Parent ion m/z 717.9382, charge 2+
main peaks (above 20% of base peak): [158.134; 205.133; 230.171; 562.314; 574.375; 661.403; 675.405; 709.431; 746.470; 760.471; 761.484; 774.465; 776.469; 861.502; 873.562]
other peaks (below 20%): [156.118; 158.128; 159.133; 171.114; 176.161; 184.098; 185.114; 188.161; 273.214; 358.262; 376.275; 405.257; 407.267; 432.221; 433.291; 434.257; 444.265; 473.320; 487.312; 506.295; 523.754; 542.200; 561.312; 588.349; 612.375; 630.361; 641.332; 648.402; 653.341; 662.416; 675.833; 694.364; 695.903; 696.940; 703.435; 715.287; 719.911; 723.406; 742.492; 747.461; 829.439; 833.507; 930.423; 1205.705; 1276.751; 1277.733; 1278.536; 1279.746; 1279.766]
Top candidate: [TMT6plex]-GFQLVSPTK[TMT6plex]
Estimated probability: 0.99
Alternative assignments: none
PTMs: a TMT 6/10/11-plex tag on the N-terminus and a TMT 6/10/11-plex tag on K9 | Calculated mass: 1433.8648 Da | Explained intensity: 54% | Bonds covered: 6 of 8 | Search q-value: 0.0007 | Protein: EamA domain-containing protein (HaLaN_24209, A0A699ZVY2) | Protein positions: 215-223 | Residues the ladder does not order: G1-F2, P7-T8
Identified fragments: 376.275 = y1; 574.375 = y3; 661.403 = y4; 760.471 = y5; 873.562 = y6; 434.257 = b2; 562.314 = b3; 675.405 = b4; 774.465 = b5; 861.502 = b6; 358.262 = y1-H2O; 746.470 = a5; 833.507 = a6; 709.431 = parent-NH3²⁺; 230.171 = intact tag

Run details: Sample details: organism: Haematococcus pluvialis; material: extracellular vesicles from culture medium; treatment: high light (350 µmol/m2/s) and sodium acetate (45 mM) stress; extract: exosome protein extraction kit, tryptic peptides; method: TMT labelling, HPLC fractionation, LC-MS/MS. The protease here was trypsin.